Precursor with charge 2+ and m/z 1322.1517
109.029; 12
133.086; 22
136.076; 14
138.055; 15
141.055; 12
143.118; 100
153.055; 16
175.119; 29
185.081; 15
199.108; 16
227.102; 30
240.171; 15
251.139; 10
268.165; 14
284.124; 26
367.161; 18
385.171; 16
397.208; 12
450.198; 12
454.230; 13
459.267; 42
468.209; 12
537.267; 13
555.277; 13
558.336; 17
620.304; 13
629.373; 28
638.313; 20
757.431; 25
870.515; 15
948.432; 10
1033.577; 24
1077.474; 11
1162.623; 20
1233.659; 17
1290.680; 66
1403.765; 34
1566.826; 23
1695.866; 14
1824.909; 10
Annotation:
136.076,imm(Y)
143.118,a1
175.119,y1
199.108,int PE-CO
227.102,int PE
240.171,a2
268.165,b2
284.124,int PEG
385.171,int PEGT
397.208,b3
454.230,b4
459.267,y4
537.267,b5-H2O
555.277,b5
558.336,y5
629.373,y6
638.313,b6-H2O
757.431,y7
870.515,y8
948.432,b8
1033.577,y9
1077.474,b9
1162.623,y10
1233.659,y11
1290.680,y12
1403.765,y13
1566.826,y14
1695.866,y15
1824.909,y16
Best match: (cam)-LPEGTTYEEYLGAEYLQAVGNIR [70%]; something unlisted [30%]
Precursor neutral mass: 2642.289 Da

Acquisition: The sample analysed here came from Rattus norvegicus. The sample: method: nanoLC-MS/MS, data-dependent acquisition, label-free. Digestion was done with trypsin.